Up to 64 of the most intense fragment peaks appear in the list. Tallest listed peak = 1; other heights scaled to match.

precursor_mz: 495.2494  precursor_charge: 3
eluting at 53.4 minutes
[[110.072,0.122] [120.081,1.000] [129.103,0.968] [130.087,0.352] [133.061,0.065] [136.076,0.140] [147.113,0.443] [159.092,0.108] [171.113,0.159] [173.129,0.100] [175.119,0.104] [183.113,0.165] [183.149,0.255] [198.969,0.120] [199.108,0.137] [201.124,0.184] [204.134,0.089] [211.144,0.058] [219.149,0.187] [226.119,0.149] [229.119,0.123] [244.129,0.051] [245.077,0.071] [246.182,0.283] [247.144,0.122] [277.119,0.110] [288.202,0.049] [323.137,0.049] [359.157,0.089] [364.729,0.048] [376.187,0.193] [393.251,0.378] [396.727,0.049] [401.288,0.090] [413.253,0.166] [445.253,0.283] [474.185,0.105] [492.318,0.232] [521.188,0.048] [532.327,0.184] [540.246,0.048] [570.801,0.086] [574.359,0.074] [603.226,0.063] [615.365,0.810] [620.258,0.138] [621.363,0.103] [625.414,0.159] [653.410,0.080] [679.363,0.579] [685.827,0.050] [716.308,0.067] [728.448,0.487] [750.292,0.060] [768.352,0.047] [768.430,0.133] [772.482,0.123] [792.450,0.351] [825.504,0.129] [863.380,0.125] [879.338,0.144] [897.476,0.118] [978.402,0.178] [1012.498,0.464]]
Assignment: LDDKDEFEVFVK (99%)
Formula: C68H102N14O23; Calculated mass: 1482.7242 Da; Precursor mass error: +1.4 ppm; Share of listed intensity explained: 45%; Backbone bonds with an ion: 11 of 11; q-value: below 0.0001; Protein match: Large ribosomal subunit protein bL25 (rplY, A0A0B7GS07); Residues whose order the peaks leave open: none
Fragment ions: {"120.081": "imm(F)", "129.103": "y(1)-H2O", "130.087": "y(1)-NH3", "147.113": "y(1)", "201.124": "a(2)", "229.119": "b(2)", "246.182": "y(2)", "359.157": "int(DDK)", "376.187": "int(FEV)", "393.251": "y(3)", "474.185": "int(DDKD)", "492.318": "y(4)", "521.188": "int(DEFE)", "570.801": "y(9)(2+)", "621.363": "y(5)", "685.827": "y(11)(2+)", "716.308": "b(6)", "768.430": "y(6)", "863.380": "b(7)", "897.476": "y(7)", "1012.498": "y(8)"}
Further peaks fit a co-eluting peptide: TPIM(+15.99)MLLR, charge 2, m/z 495.78; its peaks: y(1) 175.119, b(2) 199.108, y(2) 288.202, y(3) 401.288, y(4) 532.327, y(5) 679.363, y(6) 792.450

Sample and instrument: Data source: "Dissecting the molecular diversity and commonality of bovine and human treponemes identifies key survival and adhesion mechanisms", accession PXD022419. Conditions of this sample: organism: Treponema phagedenis; material: cell pellet. Proteolysis: trypsin. What were the spectra measured on? Q Exactive.